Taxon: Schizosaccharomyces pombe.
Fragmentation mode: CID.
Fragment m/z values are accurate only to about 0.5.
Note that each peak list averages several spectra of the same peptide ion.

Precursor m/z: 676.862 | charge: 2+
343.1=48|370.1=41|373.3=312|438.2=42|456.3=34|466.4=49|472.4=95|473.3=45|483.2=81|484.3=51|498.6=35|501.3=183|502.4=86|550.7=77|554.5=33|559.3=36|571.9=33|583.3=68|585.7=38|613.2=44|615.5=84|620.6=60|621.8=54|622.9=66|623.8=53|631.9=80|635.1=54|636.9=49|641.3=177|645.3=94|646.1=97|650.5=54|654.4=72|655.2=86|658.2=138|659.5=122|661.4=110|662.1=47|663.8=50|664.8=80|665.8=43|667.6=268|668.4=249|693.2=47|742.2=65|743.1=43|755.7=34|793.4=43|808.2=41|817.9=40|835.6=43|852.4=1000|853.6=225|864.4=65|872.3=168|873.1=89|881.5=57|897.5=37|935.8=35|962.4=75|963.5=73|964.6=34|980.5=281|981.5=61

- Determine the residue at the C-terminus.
  R (arginine).

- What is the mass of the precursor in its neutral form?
  1351.709 Da, where the mass equals 2 times (m/z − 1.00728).

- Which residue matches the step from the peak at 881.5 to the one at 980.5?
  Here the gap is 99.0, a match for valine (V) with its residue mass of 99.1.

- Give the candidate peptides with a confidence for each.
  {"ASNDLPSPVVPTR": "99%"}

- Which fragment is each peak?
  {"b4-H2O": 370.1, "y3": 373.3, "y4": 472.4, "b5-H2O": 483.2, "b5": 501.3, "y12 2+": 641.3, "y6-H2O": 650.5, "y8": 852.4, "y8 M+1": 853.6, "b9-NH3": 864.4, "b9": 881.5, "b10": 980.5, "b10 M+1": 981.5}

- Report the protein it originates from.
  Tip elongation aberrant protein 1 (tea1, P87061), residues 461 to 473.

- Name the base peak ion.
  The signal at m/z 852.4 corresponds to y8, namely the last 8 residues (PSPVVPTR), charge 1+.